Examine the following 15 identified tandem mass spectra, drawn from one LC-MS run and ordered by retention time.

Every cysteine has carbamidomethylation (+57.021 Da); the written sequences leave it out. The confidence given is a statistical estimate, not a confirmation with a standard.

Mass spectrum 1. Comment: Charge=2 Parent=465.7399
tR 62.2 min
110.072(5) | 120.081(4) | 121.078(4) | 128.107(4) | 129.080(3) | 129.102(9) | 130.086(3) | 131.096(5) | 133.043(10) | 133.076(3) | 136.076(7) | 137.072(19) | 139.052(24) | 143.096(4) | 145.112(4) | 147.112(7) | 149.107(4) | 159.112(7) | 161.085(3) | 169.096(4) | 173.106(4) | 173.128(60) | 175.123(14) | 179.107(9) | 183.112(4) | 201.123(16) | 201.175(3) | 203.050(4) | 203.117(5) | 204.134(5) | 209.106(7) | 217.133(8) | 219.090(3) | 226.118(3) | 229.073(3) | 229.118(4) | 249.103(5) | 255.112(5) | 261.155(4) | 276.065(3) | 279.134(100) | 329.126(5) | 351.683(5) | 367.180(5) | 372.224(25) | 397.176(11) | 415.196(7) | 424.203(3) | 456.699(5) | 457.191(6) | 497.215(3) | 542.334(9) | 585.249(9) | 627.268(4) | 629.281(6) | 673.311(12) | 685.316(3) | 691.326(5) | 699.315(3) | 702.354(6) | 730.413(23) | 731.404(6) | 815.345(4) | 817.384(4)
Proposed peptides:
* LDCPAINK, probability 0.90
Peak labels: 147.112 = y1; 261.155 = y2; 542.334 = y5; 702.354 = y6; 351.683 = y6++; 817.384 = y7; 229.118 = b2; 129.102 = y1-H2O; 130.086 = y1-NH3; 201.123 = a2; 133.043 = imm C(cam)

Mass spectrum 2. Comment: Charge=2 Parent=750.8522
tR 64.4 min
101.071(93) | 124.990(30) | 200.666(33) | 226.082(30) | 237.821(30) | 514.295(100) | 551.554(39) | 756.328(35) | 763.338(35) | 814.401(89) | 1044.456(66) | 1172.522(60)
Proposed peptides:
* LSQQDDGGGEPLER, probability 0.90
Peak labels: 514.295 = y4; 814.401 = y8; 1044.456 = y10; 1172.522 = y11; 101.071 = imm Q

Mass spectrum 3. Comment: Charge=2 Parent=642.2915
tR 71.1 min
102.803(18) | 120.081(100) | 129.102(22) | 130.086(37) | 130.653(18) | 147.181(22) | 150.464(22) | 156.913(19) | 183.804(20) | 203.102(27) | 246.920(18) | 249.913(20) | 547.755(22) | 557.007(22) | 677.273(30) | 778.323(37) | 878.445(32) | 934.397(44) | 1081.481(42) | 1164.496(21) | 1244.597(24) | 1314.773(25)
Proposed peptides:
* TTFGVTDDDANK, probability 0.90
Peak labels: 677.273 = y6; 778.323 = y7; 934.397 = y9; 1081.481 = y10; 203.102 = b2; 129.102 = y1-H2O; 130.086 = y1-NH3; 120.081 = imm F

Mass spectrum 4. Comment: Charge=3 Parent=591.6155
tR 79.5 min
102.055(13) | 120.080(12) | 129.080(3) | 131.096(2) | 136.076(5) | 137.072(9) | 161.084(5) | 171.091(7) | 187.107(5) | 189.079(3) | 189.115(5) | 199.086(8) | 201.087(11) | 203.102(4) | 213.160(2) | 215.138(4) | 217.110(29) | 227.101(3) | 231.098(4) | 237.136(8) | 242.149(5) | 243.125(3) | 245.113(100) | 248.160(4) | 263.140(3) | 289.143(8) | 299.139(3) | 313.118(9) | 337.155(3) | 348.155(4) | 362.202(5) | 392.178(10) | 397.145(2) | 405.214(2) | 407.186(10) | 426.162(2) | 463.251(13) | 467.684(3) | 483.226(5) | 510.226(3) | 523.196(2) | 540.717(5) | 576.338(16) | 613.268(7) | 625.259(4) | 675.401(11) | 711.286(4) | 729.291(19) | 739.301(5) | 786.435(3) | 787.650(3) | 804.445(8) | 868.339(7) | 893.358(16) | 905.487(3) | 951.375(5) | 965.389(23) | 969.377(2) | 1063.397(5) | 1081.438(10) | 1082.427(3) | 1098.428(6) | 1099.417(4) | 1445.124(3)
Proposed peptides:
* GSDHLDNETEVITNTK, probability 0.99
Peak labels: 248.160 = y2; 362.202 = y3; 463.251 = y4; 576.338 = y5; 675.401 = y6; 804.445 = y7; 905.487 = y8; 397.145 = b4; 510.226 = b5; 625.259 = b6; 739.301 = b7; 868.339 = b8; 969.377 = b9; 1098.428 = b10; 786.435 = y7-H2O; 426.162 = b8-NH3++; 951.375 = b9-H2O; 540.717 = b10-H2O++; 102.055 = imm E

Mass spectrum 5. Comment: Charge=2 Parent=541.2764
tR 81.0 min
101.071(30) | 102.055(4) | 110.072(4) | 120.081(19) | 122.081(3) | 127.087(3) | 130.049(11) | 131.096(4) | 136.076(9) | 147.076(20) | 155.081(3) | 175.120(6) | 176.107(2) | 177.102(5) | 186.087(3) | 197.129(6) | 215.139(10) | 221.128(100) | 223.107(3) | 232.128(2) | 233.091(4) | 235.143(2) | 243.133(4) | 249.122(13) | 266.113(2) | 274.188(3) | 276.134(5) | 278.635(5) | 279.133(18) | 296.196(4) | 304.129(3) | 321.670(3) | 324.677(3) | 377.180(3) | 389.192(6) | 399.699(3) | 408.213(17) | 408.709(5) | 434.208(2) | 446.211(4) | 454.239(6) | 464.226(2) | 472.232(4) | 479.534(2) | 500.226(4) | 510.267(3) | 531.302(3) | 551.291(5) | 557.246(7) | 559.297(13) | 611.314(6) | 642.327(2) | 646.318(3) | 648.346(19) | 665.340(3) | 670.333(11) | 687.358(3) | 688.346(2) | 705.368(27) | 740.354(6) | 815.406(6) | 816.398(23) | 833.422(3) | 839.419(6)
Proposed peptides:
* ELVETAYTR, probability 0.90
Peak labels: 175.120 = y1; 510.267 = y4; 611.314 = y5; 740.354 = y6; 839.419 = y7; 243.133 = b2; 102.055 = a1; 215.139 = a2; 136.076 = imm Y

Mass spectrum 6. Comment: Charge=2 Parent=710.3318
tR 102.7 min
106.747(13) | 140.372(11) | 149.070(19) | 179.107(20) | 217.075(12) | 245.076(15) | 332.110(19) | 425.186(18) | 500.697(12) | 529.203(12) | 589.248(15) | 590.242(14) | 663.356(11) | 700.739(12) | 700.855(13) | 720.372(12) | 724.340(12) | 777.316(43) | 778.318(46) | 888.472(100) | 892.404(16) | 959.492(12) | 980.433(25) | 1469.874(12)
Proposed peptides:
* TDDEAPAGGLGGGFR, probability 0.90
Peak labels: 663.356 = y7; 720.372 = y8; 888.472 = y10; 959.492 = y11; 332.110 = b3

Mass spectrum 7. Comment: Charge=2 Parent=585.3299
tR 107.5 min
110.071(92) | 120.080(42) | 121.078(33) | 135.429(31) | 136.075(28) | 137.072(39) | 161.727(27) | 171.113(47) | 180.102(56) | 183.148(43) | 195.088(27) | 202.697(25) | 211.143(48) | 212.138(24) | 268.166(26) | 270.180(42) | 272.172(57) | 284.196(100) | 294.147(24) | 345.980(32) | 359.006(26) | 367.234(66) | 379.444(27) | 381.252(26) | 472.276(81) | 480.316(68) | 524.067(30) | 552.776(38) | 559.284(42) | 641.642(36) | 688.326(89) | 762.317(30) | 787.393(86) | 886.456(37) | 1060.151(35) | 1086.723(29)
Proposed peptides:
* IGLVVESAEPR, probability 0.99
Peak labels: 272.172 = y2; 559.284 = y5; 688.326 = y6; 787.393 = y7; 886.456 = y8; 171.113 = b2; 284.196 = b3; 270.180 = GLV internal

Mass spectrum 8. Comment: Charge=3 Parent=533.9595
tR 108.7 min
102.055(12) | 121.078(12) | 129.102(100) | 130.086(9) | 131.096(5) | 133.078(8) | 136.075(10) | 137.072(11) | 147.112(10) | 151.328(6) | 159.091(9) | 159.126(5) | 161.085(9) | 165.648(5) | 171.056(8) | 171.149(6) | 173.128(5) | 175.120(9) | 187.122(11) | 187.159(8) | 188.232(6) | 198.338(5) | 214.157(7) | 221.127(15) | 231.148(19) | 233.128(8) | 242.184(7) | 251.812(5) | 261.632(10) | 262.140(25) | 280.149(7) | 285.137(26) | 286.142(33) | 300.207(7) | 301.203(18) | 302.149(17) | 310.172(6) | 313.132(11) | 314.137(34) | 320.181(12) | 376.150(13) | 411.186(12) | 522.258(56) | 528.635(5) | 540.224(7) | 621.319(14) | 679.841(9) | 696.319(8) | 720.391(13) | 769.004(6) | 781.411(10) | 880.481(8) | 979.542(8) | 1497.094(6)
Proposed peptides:
* IKPPTDEVVVPYDK, probability 0.99
Peak labels: 147.112 = y1; 262.140 = y2; 522.258 = y4; 261.632 = y4++; 621.319 = y5; 720.391 = y6; 679.841 = y12++; 242.184 = b2; 781.411 = b7; 880.481 = b8; 979.542 = b9; 129.102 = y1-H2O; 130.086 = y1-NH3; 376.150 = PYD internal; 411.186 = PPTD internal; 102.055 = imm E; 136.075 = imm Y

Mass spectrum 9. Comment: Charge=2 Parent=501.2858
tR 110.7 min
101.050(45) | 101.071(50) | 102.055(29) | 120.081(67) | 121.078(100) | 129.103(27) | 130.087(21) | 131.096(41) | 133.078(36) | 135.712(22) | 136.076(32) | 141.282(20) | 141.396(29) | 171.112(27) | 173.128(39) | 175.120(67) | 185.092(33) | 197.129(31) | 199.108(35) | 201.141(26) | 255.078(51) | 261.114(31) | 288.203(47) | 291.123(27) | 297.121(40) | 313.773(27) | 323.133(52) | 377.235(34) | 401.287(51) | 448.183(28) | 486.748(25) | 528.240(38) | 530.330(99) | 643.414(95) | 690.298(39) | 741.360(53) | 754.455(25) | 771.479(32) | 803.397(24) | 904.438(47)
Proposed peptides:
* ETQLELLR, probability 0.99
Peak labels: 175.120 = y1; 288.203 = y2; 401.287 = y3; 530.330 = y4; 643.414 = y5; 771.479 = y6; 377.235 = y6-H2O++; 102.055 = a1; 101.071 = imm Q

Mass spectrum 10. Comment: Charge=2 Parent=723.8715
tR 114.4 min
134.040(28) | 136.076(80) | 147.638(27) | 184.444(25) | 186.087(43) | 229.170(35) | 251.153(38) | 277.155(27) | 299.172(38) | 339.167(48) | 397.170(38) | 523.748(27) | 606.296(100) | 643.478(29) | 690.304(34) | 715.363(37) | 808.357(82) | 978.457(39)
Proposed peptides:
* QGIGLAVSDGPNYR, probability 0.90
Peak labels: 606.296 = y5; 808.357 = y7; 978.457 = y9; 186.087 = b2; 299.172 = b3; 339.167 = b4-NH3; 715.363 = precursor-NH3++; 136.076 = imm Y

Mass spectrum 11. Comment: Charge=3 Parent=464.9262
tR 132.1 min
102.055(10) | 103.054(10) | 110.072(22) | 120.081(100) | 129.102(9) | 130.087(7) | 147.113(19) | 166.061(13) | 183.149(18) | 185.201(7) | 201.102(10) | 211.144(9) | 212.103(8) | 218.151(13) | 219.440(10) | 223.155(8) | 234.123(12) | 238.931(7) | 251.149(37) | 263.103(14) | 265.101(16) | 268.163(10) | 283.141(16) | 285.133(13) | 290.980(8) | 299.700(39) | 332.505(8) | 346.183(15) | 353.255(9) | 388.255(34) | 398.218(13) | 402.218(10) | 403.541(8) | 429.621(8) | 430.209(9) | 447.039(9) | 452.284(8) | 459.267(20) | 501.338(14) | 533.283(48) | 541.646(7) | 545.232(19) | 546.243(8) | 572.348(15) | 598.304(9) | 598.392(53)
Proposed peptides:
* LHPGGAFDPLGLAK, probability 0.99
Peak labels: 147.113 = y1; 218.151 = y2; 388.255 = y4; 501.338 = y5; 598.392 = y6; 299.700 = y6++; 251.149 = b2; 533.283 = b6; 129.102 = y1-H2O; 130.087 = y1-NH3; 223.155 = a2; 183.149 = PL-CO internal; 211.144 = PL internal; 212.103 = PGG internal; 263.103 = FD internal; 268.163 = PLG internal; 283.141 = PGGA internal; 430.209 = PGGAF internal; 452.284 = PLGLA internal; 545.232 = PGGAFD internal; 110.072 = imm H; 120.081 = imm F

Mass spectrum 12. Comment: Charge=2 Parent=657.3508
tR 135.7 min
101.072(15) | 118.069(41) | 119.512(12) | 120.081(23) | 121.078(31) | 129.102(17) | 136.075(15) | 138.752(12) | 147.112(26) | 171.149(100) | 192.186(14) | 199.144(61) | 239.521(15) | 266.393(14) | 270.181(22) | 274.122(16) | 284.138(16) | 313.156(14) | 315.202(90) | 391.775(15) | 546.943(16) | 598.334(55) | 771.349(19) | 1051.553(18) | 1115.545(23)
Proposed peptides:
* VVAADM(ox)IPWPAK, probability 0.90
Peak labels: 147.112 = y1; 315.202 = y3; 598.334 = y5; 1115.545 = y10; 199.144 = b2; 270.181 = b3; 129.102 = y1-H2O; 1051.553 = y10-CH4SO; 171.149 = a2; 284.138 = PW internal

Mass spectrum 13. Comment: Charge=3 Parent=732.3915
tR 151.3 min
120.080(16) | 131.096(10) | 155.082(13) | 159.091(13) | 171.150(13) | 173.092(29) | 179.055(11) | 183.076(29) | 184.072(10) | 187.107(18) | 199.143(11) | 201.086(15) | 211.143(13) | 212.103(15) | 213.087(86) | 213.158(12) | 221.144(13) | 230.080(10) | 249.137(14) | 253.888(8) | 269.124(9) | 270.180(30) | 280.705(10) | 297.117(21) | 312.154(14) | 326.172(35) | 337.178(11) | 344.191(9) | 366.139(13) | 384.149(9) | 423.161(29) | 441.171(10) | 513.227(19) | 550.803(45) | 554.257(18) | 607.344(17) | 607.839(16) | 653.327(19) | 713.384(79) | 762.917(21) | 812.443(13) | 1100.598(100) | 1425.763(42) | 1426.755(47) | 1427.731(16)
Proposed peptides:
* EAGGSGLVVPDIPLEETDKLR, probability 0.90
Peak labels: 1100.598 = y9; 550.803 = y9++; 607.344 = y10++; 1425.763 = y12; 713.384 = y12++; 762.917 = y13++; 812.443 = y14++; 201.086 = b2; 183.076 = b2-H2O; 297.117 = b4-H2O; 384.149 = b5-H2O; 441.171 = b6-H2O; 554.257 = b7-H2O; 653.327 = b8-H2O; 173.092 = a2; 171.150 = VV-CO internal; 199.143 = VV internal; 211.143 = IP internal; 213.087 = PD internal; 213.158 = LV internal; 270.180 = GLV internal; 312.154 = VPD internal; 326.172 = PDI internal; 1426.755 = y12 iso1

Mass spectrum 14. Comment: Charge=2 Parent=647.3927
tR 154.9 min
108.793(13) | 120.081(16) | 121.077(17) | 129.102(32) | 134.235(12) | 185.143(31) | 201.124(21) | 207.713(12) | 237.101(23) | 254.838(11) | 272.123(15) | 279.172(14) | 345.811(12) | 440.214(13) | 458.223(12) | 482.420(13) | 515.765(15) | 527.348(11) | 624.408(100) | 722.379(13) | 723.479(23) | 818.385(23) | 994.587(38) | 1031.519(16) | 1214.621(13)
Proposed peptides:
* ISVGDVVPPIGLK, probability 0.90
Peak labels: 527.348 = y5; 624.408 = y6; 723.479 = y7; 994.587 = y10; 201.124 = b2; 129.102 = y1-H2O; 272.123 = VGD internal

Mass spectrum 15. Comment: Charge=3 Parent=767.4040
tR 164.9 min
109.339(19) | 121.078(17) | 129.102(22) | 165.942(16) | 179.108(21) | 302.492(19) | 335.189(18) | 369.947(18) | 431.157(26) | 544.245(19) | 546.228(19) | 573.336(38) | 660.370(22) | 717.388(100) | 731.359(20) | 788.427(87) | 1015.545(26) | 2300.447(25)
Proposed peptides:
* WDELIQGSTGVVNLAGSPISTR, probability 0.90
Peak labels: 573.336 = y5; 660.370 = y6; 717.388 = y7; 788.427 = y8; 1015.545 = y10; 431.157 = b3; 544.245 = b4

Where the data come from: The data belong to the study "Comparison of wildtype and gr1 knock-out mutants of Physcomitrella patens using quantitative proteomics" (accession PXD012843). Organism: Physcomitrium patens. The protease here was trypsin. Data were collected with HCD fragmentation on Q Exactive.